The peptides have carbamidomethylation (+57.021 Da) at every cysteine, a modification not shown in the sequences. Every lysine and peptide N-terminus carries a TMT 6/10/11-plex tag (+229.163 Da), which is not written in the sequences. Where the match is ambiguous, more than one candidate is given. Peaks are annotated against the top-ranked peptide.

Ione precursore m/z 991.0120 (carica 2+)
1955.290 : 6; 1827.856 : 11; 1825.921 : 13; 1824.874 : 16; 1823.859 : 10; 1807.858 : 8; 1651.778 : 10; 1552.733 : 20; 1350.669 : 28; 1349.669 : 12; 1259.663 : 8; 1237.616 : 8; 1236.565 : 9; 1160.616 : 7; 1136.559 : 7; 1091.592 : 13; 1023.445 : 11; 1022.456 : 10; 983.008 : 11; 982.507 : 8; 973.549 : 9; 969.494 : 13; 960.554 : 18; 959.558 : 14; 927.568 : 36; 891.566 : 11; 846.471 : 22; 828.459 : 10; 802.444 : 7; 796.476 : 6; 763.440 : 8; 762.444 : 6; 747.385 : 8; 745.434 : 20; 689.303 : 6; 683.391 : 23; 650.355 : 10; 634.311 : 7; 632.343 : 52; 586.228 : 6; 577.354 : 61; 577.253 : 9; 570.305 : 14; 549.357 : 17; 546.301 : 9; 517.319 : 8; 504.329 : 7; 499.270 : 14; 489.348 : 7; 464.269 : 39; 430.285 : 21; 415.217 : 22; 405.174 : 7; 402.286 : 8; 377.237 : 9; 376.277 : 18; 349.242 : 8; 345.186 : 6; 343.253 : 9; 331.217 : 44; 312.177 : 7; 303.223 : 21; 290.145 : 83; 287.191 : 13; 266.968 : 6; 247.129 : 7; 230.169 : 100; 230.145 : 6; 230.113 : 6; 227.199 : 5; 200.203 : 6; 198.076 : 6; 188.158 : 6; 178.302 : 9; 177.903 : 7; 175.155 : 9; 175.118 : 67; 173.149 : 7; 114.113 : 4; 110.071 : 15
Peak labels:
175.118: y(1)
290.145: y(2)
405.174: y(3)
577.253: y(5)
1022.456: y(9)
1349.669: y(12)
331.217: b(1)
430.285: b(2)
517.319: b(3)
632.343: b(4)
745.434: b(5)
846.471: b(6)
959.558: b(7)
828.459: b(6)-H2O
303.223: a(1)
402.286: a(2)
415.217: int(VSDL)
230.169: whole tag
960.554: b(7) isotope
Putative peptide: TVSDLTLMSVQTADDR
Match confidence: 99%
PTMs: only the fixed ones; Elemental formula: C79[13C]4H142N21[15N]O31S; Calculated mass: 1980.0037 Da; Error: +2.9 ppm; Bond coverage: 11 of 15; Taxon: Mus musculus; Precursor neutral mass: 1980.009 Da

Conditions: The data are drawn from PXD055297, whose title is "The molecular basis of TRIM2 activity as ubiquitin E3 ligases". The study covers Homo sapiens and Mus musculus. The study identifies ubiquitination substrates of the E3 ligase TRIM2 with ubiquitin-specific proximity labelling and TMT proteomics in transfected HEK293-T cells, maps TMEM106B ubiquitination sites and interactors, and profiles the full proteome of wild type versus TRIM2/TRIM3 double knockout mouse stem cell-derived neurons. Experimental condition: method: TMT isobaric labelling, high pH reversed-phase fractionation, nanoLC-MS/MS DDA; fraction: fraction 11. The proteins were cleaved with trypsin. Precursor fragmentation: HCD.